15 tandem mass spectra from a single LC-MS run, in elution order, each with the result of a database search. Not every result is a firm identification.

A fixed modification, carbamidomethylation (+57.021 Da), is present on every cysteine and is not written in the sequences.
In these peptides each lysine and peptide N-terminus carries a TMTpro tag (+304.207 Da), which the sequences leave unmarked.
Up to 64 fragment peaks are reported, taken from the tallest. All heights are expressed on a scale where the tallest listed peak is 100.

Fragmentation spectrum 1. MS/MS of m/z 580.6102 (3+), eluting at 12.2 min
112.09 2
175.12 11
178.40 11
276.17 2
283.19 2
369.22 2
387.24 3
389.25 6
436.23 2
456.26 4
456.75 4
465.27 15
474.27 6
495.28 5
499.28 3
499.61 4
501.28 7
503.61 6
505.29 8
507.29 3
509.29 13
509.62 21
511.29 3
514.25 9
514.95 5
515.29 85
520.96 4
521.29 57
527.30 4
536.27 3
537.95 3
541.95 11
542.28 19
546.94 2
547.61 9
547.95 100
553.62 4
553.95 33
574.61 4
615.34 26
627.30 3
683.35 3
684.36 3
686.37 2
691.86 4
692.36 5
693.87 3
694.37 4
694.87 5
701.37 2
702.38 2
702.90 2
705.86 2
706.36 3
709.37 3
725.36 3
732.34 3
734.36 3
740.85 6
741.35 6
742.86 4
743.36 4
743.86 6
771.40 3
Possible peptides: {"RS(+79.97)SRS(+79.97)SPELTR": "40%", "RS(+79.97)SRSS(+79.97)PELTR": "25%", "RSS(+79.97)RS(+79.97)SPELTR": "20%", "RSS(+79.97)RSS(+79.97)PELTR": "15%"}
The peaks do not settle the modification site.
Interpreted peaks (best match):
* 547.95 = precursor-H3PO4+++
* 615.34 = y5+
* 175.12 = y1+
* 514.25 = b6-H3PO4++
* 389.25 = y3+
* 574.61 = precursor-H2O+++
* 684.36 = y6-H2O+
* 771.40 = y7-H3PO4+
* 387.24 = b4-H3PO4++
* 627.30 = b8-H3PO4++
* 734.36 = b10-H3PO4++
* 702.38 = y6+
* 112.09 = R-NH3 immonium
* 276.17 = y2+
* 436.23 = b4++

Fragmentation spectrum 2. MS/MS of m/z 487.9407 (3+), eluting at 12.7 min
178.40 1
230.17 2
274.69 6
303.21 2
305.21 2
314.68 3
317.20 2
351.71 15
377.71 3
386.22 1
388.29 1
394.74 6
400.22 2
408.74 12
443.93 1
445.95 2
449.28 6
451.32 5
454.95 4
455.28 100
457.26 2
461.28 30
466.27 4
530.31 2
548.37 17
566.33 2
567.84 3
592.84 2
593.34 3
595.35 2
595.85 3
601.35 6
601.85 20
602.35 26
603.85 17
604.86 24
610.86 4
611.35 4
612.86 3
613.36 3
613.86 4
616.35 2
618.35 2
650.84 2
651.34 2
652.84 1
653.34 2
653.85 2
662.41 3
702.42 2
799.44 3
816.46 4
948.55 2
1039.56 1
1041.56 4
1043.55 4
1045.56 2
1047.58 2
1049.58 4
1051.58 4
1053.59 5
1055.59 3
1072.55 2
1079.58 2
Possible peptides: {"RTAS(+79.97)NPK": "98%"}
Interpreted peaks:
* 455.28 = precursor-H3PO4+++
* 548.37 = y2+
* 351.71 = b4-H3PO4++
* 408.74 = b5-H3PO4++
* 274.69 = y2++
* 451.32 = y1+
* 816.46 = b5-H3PO4+
* 662.41 = y3+
* 702.42 = b4-H3PO4+
* 317.20 = b3++
* 305.21 = tag ion
* 457.26 = b6-H3PO4++

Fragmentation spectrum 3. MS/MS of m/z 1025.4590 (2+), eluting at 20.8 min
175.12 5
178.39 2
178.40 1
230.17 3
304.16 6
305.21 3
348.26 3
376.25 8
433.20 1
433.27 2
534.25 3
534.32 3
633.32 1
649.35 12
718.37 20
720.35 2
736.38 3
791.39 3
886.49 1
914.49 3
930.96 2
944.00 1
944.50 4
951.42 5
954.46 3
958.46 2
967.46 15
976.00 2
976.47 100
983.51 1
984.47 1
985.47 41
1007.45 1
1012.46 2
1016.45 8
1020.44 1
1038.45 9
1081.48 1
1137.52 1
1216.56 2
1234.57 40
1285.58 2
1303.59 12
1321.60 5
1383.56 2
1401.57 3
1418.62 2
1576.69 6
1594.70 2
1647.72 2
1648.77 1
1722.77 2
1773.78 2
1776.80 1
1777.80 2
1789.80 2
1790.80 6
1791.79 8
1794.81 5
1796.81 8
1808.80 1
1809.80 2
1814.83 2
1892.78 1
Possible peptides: {"AGTDS(+79.97)PVSCASVTEER": "99%"}
Interpreted peaks:
* 976.47 = precursor-H3PO4++
* 1234.57 = y11+
* 718.37 = b5-H3PO4+
* 649.35 = b4+
* 1303.59 = y12-H3PO4+
* 1038.45 = y9+
* 376.25 = b1+
* 1016.45 = precursor-H2O++
* 1576.69 = y15-H3PO4+
* 304.16 = y2+
* 951.42 = y8+
* 175.12 = y1+
* 1401.57 = y12+
* 534.25 = y4+
* 534.32 = b3+
* 791.39 = y7+
* 305.21 = tag ion
* 914.49 = b7-H3PO4+
* 348.26 = a1+
* 720.35 = y6+
* 1216.56 = y11-H2O+
* 1383.56 = y12-H2O+
* 1418.62 = y13-H3PO4+
* 433.27 = b2+
* 1012.46 = b7+
* 633.32 = y5+
* 1081.48 = b8-H2O+
* 1137.52 = y10+
* 433.20 = y3+
* 984.47 = a7+
* 1020.44 = y9-H2O+
* 1648.77 = b14-H3PO4+

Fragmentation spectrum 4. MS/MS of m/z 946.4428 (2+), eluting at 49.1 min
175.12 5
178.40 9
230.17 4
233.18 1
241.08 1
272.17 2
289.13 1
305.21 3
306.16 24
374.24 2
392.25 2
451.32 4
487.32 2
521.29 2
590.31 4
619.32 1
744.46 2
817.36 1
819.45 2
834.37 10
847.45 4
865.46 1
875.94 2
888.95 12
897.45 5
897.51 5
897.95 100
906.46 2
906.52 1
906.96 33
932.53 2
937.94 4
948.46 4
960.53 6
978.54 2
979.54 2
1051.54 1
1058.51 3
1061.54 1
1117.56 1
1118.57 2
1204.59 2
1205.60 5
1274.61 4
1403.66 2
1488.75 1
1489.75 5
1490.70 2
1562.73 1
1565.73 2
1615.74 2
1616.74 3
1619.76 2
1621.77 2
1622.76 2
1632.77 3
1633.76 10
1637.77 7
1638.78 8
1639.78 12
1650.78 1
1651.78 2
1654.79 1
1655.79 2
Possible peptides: {"SES(+79.97)SGILPNTTDMR": "98%"}
Interpreted peaks:
* 306.16 = y2+
* 834.37 = y7+
* 960.53 = b7-H3PO4+
* 897.45 = precursor-H3PO4++
* 175.12 = y1+
* 590.31 = b3-H3PO4+
* 847.45 = b6-H3PO4+
* 937.94 = precursor-NH3++
* 305.21 = tag ion
* 1058.51 = b7+
* 521.29 = b2+
* 392.25 = b1+
* 1204.59 = y11+
* 1117.56 = y10+
* 289.13 = y2-NH3+
* 1488.75 = b12-H3PO4+
* 817.36 = y7-NH3+

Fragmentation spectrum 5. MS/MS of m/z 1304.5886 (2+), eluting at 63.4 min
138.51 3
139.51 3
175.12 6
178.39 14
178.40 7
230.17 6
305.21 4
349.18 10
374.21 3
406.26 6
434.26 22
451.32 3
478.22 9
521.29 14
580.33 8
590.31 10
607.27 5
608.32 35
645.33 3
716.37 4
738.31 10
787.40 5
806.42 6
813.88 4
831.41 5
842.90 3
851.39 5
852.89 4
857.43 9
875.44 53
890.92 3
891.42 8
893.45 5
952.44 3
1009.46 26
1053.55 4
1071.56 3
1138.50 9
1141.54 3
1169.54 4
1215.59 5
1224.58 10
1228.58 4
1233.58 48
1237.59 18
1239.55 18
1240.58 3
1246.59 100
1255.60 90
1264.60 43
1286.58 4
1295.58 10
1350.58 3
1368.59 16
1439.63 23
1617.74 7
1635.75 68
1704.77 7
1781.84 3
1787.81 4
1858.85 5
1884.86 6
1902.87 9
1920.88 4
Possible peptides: {"ESSPTS(+79.97)PVAETEGTIMEESSR": "99%"}
Interpreted peaks:
* 1255.60 = precursor-H3PO4++
* 1635.75 = y15+
* 875.44 = b6-H3PO4+
* 608.32 = b3+
* 1009.46 = y9+
* 1439.63 = y13+
* 434.26 = b1+
* 1239.55 = y11+
* 1368.59 = y12+
* 521.29 = b2+
* 738.31 = y6+
* 1295.58 = precursor-H2O++
* 349.18 = y3+
* 590.31 = b3-H2O+
* 1902.87 = y18-H3PO4+
* 1138.50 = y10+
* 478.22 = y4+
* 580.33 = a3+
* 1704.77 = y16-H3PO4+
* 1617.74 = y15-H2O+
* 806.42 = b5+
* 406.26 = a1+
* 175.12 = y1+
* 607.27 = y5+
* 851.39 = y7+
* 1169.54 = b8+
* 305.21 = tag ion
* 852.89 = y16-H3PO4++
* 1071.56 = b8-H3PO4+
* 1240.58 = b9+
* 1350.58 = y12-H2O+
* 952.44 = y8+
* 1141.54 = a8+

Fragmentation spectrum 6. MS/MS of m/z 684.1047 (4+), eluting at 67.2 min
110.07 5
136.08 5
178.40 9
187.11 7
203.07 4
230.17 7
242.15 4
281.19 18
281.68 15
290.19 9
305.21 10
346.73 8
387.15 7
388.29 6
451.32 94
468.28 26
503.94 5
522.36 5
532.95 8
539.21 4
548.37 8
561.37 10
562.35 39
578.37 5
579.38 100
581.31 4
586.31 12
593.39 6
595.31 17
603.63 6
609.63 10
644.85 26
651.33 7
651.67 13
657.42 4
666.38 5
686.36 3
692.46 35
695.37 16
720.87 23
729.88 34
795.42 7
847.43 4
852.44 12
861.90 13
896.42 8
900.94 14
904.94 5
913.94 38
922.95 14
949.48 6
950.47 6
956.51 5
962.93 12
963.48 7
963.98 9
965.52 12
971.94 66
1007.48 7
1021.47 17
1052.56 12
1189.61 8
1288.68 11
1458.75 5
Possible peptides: {"YPTEGISHVTS(+79.97)PSSDVIQK": "85%", "YPTEGISHVT(+79.97)SPSSDVIQK": "5%"}
The peaks do not settle the modification site.
Interpreted peaks (best match):
* 579.38 = y2+
* 451.32 = y1+
* 971.94 = b15++
* 562.35 = y2-NH3+
* 692.46 = y3+
* 729.88 = b11-H3PO4++
* 644.85 = b9++
* 468.28 = b1+
* 595.31 = b8++
* 1021.47 = b16++
* 695.37 = b10++
* 281.68 = y2-NH3++
* 922.95 = b15-H3PO4++
* 861.90 = b13-H2O++
* 965.52 = b6+
* 962.93 = b15-H2O++
* 852.44 = b5+
* 586.31 = b8-H2O++
* 1052.56 = b7+
* 1288.68 = b9+
* 305.21 = tag ion
* 561.37 = y2-H2O+
* 290.19 = y2++
* 1189.61 = b8+
* 346.73 = y3++
* 387.15 = int PSSD
* 795.42 = b4+
* 666.38 = b3+
* 1458.75 = b11-H3PO4+
* 110.07 = H immonium
* 136.08 = Y immonium
* 242.15 = int IQ
* 203.07 = int SD
* 686.36 = b10-H2O++

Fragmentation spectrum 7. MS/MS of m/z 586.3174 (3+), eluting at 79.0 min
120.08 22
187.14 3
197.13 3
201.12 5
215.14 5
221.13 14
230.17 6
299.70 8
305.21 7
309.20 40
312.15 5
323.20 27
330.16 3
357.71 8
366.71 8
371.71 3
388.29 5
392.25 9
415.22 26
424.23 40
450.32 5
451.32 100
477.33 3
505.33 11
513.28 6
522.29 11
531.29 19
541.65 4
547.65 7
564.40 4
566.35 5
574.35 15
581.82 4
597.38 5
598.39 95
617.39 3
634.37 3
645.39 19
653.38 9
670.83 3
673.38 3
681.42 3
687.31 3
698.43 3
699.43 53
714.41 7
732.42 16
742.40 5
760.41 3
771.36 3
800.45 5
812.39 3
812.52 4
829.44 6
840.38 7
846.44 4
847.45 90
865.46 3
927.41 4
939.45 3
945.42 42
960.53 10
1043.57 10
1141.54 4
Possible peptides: {"SIS(+79.97)ASDLTFK": "99%"}
Interpreted peaks:
* 451.32 = y1+
* 598.39 = y2+
* 847.45 = b6-H3PO4+
* 699.43 = y3+
* 945.42 = b6+
* 120.08 = F immonium
* 645.39 = b4-H3PO4+
* 732.42 = b5-H3PO4+
* 574.35 = b3-H3PO4+
* 505.33 = b2+
* 960.53 = b7-H3PO4+
* 392.25 = b1+
* 299.70 = y2++
* 305.21 = tag ion
* 215.14 = int LT
* 312.15 = int DLT-H2O
* 1141.54 = b8-H2O+
* 812.52 = y4+
* 927.41 = b6-H2O+
* 812.39 = b5-H2O+
* 187.14 = int LT-CO
* 330.16 = int DLT
* 197.13 = int LT-H2O
* 681.42 = y3-H2O+
* 477.33 = a2+

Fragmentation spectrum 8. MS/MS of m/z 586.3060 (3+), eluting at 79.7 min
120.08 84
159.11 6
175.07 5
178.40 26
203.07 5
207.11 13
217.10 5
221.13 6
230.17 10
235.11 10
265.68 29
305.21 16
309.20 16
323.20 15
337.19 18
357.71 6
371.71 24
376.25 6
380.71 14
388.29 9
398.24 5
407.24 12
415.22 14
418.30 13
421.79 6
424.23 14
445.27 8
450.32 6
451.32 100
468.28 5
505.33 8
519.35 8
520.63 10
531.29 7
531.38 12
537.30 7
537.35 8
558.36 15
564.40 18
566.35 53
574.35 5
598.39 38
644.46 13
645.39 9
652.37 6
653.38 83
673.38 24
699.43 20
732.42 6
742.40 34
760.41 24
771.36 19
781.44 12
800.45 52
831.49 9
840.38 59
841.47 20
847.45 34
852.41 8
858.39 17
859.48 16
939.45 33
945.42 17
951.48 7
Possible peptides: {"AS(+79.97)LDSVFSDK": "99%"}
Interpreted peaks:
* 451.32 = y1+
* 120.08 = F immonium
* 653.38 = y3+
* 840.38 = b5-H2O+
* 566.35 = y2+
* 800.45 = y4+
* 939.45 = b6-H2O+
* 760.41 = b5-H3PO4+
* 673.38 = b4-H3PO4+
* 771.36 = b4+
* 858.39 = b5+
* 859.48 = b6-H3PO4+
* 305.21 = tag ion
* 558.36 = b3-H3PO4+
* 415.22 = int LDSV
* 207.11 = int FS-CO
* 235.11 = int FS
* 445.27 = b2-H3PO4+
* 376.25 = b1+
* 217.10 = int FS-H2O
* 203.07 = int DS
* 175.07 = int DS-CO

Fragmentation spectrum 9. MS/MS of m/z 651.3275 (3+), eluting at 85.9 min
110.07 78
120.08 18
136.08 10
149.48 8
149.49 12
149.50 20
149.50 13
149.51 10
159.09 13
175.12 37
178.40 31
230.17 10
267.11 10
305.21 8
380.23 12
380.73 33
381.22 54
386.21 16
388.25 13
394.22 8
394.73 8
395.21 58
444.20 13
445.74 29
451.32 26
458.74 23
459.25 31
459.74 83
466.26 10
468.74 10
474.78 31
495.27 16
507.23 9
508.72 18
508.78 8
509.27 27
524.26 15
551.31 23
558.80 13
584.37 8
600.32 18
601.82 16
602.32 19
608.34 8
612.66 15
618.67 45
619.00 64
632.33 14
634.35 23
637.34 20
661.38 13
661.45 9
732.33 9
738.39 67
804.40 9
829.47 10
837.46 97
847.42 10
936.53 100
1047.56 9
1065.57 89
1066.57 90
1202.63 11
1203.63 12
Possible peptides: {"T(+79.97)YTHEVVTLWYR": "99%"}
Interpreted peaks:
* 936.53 = y7+
* 837.46 = y6+
* 1066.57 = y8+ iso1
* 1065.57 = y8+
* 459.74 = b5-H3PO4++
* 110.07 = H immonium
* 738.39 = y5+
* 619.00 = precursor-H3PO4+++ iso1
* 395.21 = b4-H3PO4++
* 618.67 = precursor-H3PO4+++
* 175.12 = y1+
* 509.27 = b6-H3PO4++
* 551.31 = b2-H3PO4+
* 637.34 = y4+
* 602.32 = y9++ iso1
* 508.72 = b5++
* 601.82 = y9++
* 524.26 = y3+
* 444.20 = b4++
* 558.80 = b7-H3PO4++
* 159.09 = W immonium
* 1203.63 = y9+ iso1
* 1202.63 = y9+
* 136.08 = Y immonium
* 267.11 = int HE
* 1047.56 = y8-H2O+
* 732.33 = b3-H2O+
* 507.23 = y3-NH3+
* 305.21 = tag ion

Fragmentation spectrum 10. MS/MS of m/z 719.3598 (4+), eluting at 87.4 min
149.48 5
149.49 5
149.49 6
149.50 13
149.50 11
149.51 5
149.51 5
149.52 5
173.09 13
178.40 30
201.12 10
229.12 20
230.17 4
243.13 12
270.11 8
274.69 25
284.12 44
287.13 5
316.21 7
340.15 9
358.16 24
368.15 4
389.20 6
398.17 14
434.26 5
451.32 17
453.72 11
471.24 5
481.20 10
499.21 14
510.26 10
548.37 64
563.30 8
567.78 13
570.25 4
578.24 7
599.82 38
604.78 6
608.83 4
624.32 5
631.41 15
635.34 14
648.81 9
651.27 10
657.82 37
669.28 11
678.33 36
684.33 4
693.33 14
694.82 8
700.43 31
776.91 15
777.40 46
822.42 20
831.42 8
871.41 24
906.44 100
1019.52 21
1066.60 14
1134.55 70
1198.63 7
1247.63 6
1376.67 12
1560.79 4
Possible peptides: {"EEDVEIDIELAPGDQTST(+79.97)PK": "98%"}
Interpreted peaks:
* 906.44 = b5+
* 1134.55 = b7+
* 548.37 = y2+
* 777.40 = b4+
* 657.82 = y9++
* 678.33 = b3+
* 274.69 = y2++
* 358.16 = int EID
* 1019.52 = b6+
* 229.12 = int VE
* 451.32 = y1+
* 631.41 = y3-H3PO4+
* 693.33 = y10++
* 499.21 = int PGDQT
* 398.17 = int PGDQ
* 1376.67 = b9+
* 243.13 = int EI
* 201.12 = int VE-CO
* 340.15 = int EID-H2O
* 648.81 = y9-H2O++
* 270.11 = int PGD
* 563.30 = b2+
* 316.21 = y3-H3PO4++
* 1247.63 = b8+
* 471.24 = int EIDI
* 434.26 = b1+
* 1560.79 = b11+
* 684.33 = y10-H2O++
* 608.83 = y9-H3PO4++

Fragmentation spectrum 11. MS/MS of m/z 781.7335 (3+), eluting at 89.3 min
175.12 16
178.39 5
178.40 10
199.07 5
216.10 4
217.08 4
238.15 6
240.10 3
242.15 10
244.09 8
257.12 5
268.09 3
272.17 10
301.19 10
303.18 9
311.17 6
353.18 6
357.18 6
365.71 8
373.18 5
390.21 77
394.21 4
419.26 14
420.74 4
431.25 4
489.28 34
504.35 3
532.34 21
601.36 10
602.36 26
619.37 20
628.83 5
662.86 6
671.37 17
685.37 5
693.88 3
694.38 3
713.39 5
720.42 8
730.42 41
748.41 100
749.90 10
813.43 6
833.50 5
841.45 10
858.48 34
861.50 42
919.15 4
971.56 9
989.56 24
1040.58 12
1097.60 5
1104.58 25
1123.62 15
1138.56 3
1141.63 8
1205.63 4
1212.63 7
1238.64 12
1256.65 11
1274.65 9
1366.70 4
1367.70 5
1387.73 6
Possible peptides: {"NLSELQDTS(+79.97)LQQLVSQR": "99%"}
Interpreted peaks:
* 748.41 = b4+
* 390.21 = y3+
* 861.50 = b5+
* 730.42 = y6+
* 858.48 = y7+
* 489.28 = y4+
* 602.36 = y5+
* 1104.58 = b7+
* 989.56 = b6+
* 532.34 = b2+
* 619.37 = b3+
* 175.12 = y1+
* 419.26 = b1+
* 1040.58 = y9-H3PO4+
* 1256.65 = y11-H3PO4+
* 601.36 = b3-H2O+
* 841.45 = y7-NH3+
* 242.15 = int LQ
* 303.18 = y2+
* 971.56 = y8+
* 1274.65 = b9-H3PO4+
* 1141.63 = y10-H3PO4+
* 720.42 = a4+
* 244.09 = int QD
* 1387.73 = b10-H3PO4+
* 357.18 = int LQD
* 713.39 = y6-NH3+
* 373.18 = y3-NH3+
* 833.50 = a5+
* 199.07 = int SE-H2O
* 257.12 = int QQ
* 420.74 = y7-H2O++
* 1205.63 = b8+
* 217.08 = int SE
* 216.10 = int SQ
* 1138.56 = y9+
* 504.35 = a2+

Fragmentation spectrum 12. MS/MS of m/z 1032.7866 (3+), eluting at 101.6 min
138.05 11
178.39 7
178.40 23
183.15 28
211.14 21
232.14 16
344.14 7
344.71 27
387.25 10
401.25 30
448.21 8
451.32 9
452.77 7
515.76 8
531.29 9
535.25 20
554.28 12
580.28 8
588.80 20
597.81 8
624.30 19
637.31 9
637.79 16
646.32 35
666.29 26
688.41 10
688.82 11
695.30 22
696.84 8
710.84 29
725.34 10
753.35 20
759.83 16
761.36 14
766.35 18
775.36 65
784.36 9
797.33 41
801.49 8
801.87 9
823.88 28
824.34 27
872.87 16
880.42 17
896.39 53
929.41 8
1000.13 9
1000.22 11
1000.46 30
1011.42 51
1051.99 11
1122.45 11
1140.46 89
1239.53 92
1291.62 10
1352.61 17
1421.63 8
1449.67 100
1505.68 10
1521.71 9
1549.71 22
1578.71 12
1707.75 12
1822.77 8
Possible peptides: {"RGTS(+79.97)LMEDDEEPIVEDVMMSSEGR": "85%", "RGT(+79.97)SLMEDDEEPIVEDVMMSSEGR": "15%"}
The peaks do not settle the modification site.
Interpreted peaks (best match):
* 1449.67 = y13+
* 1239.53 = y11+
* 1140.46 = y10+
* 775.36 = b11-H3PO4++
* 896.39 = y8+
* 1011.42 = y9+
* 797.33 = y7+
* 646.32 = b9-H3PO4++
* 1000.46 = precursor-H3PO4+++ iso1
* 401.25 = b5-H3PO4++
* 710.84 = b10-H3PO4++
* 823.88 = b12-H3PO4++
* 183.15 = int PI-CO
* 344.71 = b4-H3PO4++
* 824.34 = b11++
* 666.29 = y6+
* 695.30 = b9++
* 1549.71 = b11-H3PO4+
* 211.14 = int PI
* 588.80 = b8-H3PO4++
* 535.25 = y5+
* 1352.61 = y12+
* 880.42 = b13-H3PO4++
* 232.14 = y2+
* 759.83 = b10++
* 872.87 = b12++
* 637.79 = b8++
* 1707.75 = y15+
* 1578.71 = y14+
* 554.28 = int PIVED
* 1051.99 = b16-H3PO4++
* 1122.45 = y10-H2O+
* 1291.62 = b9-H3PO4+
* 725.34 = y13++
* 688.41 = b4-H3PO4+
* 531.29 = b7-H3PO4++
* 1000.13 = precursor-H3PO4+++
* 448.21 = y4+
* 801.49 = b5-H3PO4+
* 929.41 = b13++
* 580.28 = b7++
* 515.76 = b6++
* 1822.77 = y16+
* 344.14 = int VED

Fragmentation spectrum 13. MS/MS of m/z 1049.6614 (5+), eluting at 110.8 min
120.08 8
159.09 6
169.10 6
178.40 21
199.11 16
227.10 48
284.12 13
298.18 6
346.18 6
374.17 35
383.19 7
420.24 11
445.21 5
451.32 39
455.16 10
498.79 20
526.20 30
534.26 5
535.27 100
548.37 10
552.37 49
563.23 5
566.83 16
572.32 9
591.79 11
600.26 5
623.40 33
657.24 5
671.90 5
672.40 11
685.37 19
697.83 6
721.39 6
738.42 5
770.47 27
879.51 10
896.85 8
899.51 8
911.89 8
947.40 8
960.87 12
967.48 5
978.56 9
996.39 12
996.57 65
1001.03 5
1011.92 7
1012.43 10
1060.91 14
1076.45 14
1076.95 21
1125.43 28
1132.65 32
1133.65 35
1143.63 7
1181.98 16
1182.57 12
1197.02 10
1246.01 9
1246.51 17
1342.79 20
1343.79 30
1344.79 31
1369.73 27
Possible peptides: {"DDPPTHSQPDS(+79.97)DDEAEEIQWS(+79.97)DDENTATLTAPEFPEFATK": "35%", "DDPPTHSQPDS(+79.97)DDEAEEIQWSDDENT(+79.97)ATLTAPEFPEFATK": "20%", "DDPPTHSQPDS(+79.97)DDEAEEIQWSDDENTAT(+79.97)LTAPEFPEFATK": "20%", "DDPPTHSQPDS(+79.97)DDEAEEIQWSDDENTATLT(+79.97)APEFPEFATK": "15%"}
The peaks do not settle the modification site.
Interpreted peaks (best match):
* 535.27 = b2+
* 996.57 = y6+
* 552.37 = y2+
* 227.10 = int PE
* 451.32 = y1+
* 374.17 = int PEF
* 623.40 = y3+
* 1125.43 = b17++
* 1369.73 = y9+
* 770.47 = y4+
* 1076.95 = b17-H3PO4++ iso1
* 498.79 = y6++
* 685.37 = y9++
* 1246.51 = b19++ iso1
* 1181.98 = b18++
* 199.11 = int PT
* 1076.45 = b17-H3PO4++
* 1060.91 = b16++
* 960.87 = b14++
* 1182.57 = b8+
* 996.39 = b15++
* 591.79 = b8++
* 420.24 = b1+
* 1012.43 = b16-H3PO4++ iso1
* 1197.02 = b19-H3PO4++
* 572.32 = y7++
* 978.56 = y6-H2O+
* 1246.01 = b19++
* 120.08 = F immonium
* 947.40 = b15-H3PO4++
* 911.89 = b14-H3PO4++
* 899.51 = y5+
* 1011.92 = b16-H3PO4++
* 1143.63 = y7+
* 169.10 = int AP
* 159.09 = W immonium
* 697.83 = b10++
* 967.48 = b6+
* 600.26 = int PEFPE
* 445.21 = int APEF

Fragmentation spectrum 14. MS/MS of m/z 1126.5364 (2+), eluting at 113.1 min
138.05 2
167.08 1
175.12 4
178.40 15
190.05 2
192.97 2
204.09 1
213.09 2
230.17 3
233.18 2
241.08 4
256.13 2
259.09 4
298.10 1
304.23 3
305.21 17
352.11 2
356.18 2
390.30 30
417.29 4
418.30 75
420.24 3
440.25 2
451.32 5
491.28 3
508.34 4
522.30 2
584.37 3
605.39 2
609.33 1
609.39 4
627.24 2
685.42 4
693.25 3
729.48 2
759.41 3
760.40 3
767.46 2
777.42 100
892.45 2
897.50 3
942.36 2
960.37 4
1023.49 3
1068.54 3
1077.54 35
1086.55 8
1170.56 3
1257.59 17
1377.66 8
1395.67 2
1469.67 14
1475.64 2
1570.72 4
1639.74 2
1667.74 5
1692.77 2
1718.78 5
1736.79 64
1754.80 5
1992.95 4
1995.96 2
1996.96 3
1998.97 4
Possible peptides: {"IPS(+79.97)TPDSFMDPASALYR": "95%"}
Interpreted peaks:
* 777.42 = y7+
* 418.30 = b1+
* 1736.79 = y16-H3PO4+
* 1077.54 = precursor-H3PO4++
* 390.30 = a1+
* 1257.59 = y11+
* 305.21 = tag ion
* 1469.67 = y13+
* 1377.66 = b10-H3PO4+
* 1570.72 = y14+
* 175.12 = y1+
* 685.42 = b4-H3PO4+
* 1170.56 = y10+
* 897.50 = b6-H3PO4+
* 693.25 = int PDSFMD
* 584.37 = b3-H3PO4+
* 759.41 = y7-H2O+
* 1023.49 = y9+
* 760.40 = y7-NH3+
* 213.09 = int PD
* 892.45 = y8+
* 1639.74 = y15-H3PO4+
* 522.30 = y4+
* 440.25 = int PASAL
* 1475.64 = b10+
* 256.13 = int PAS
* 609.33 = y5+

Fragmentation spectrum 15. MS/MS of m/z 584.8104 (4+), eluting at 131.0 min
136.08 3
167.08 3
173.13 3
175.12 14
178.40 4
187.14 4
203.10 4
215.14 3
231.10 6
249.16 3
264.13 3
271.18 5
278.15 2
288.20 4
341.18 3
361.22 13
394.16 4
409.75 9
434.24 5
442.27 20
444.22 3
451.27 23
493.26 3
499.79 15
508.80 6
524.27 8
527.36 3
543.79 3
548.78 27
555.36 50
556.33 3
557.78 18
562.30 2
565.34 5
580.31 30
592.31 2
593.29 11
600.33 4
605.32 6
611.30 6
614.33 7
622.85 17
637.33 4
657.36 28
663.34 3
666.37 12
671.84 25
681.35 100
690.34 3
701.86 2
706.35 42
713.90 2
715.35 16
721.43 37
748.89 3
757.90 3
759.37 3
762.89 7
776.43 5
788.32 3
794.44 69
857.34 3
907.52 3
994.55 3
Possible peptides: {"HLPS(+79.97)PPTLDSIITEYLR": "99%"}
Interpreted peaks:
* 681.35 = y5+
* 794.44 = y6+
* 555.36 = b2+
* 706.35 = b10-H2O++
* 721.43 = b4-H3PO4+
* 580.31 = y4+
* 548.78 = b7-H2O++
* 671.84 = b9++
* 451.27 = y3+
* 442.27 = b1+
* 557.78 = b7++
* 622.85 = b9-H3PO4++
* 715.35 = b10++
* 175.12 = y1+
* 361.22 = b4-H3PO4++
* 666.37 = b10-H3PO4++
* 409.75 = b5-H3PO4++
* 524.27 = int PPTLD
* 614.33 = b8++
* 762.89 = b11-H2O++
* 605.32 = b8-H2O++
* 611.30 = int PPTLDS
* 508.80 = b7-H3PO4++
* 231.10 = int TE
* 776.43 = y6-H2O+
* 565.34 = b8-H3PO4++
* 271.18 = y2-NH3+
* 434.24 = y3-NH3+
* 394.16 = int TEY
* 203.10 = int TE-CO
* 288.20 = y2+
* 187.14 = int TL-CO
* 215.14 = int TL
* 663.34 = y5-H2O+
* 907.52 = y7+
* 994.55 = y8+
* 527.36 = a2+
* 136.08 = Y immonium
* 341.18 = y5++
* 562.30 = y4-H2O+

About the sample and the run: The sample analysed here came from Homo sapiens. The study examines the dependency of acute leukemia cells on noncanonical PI3Kγ signaling, including PAK1 as a substrate, and the effects of the PI3Kγ inhibitor eganelisib. These runs are two injections of one TMTpro-18plex multiplexed phosphopeptide-enriched sample, so the conditions are mixed within each run. Sample details: extract: phosphopeptide enrichment (Fe-NTA). Cleavage enzyme: trypsin. Instrument = Orbitrap Fusion Lumos; fragmentation = HCD.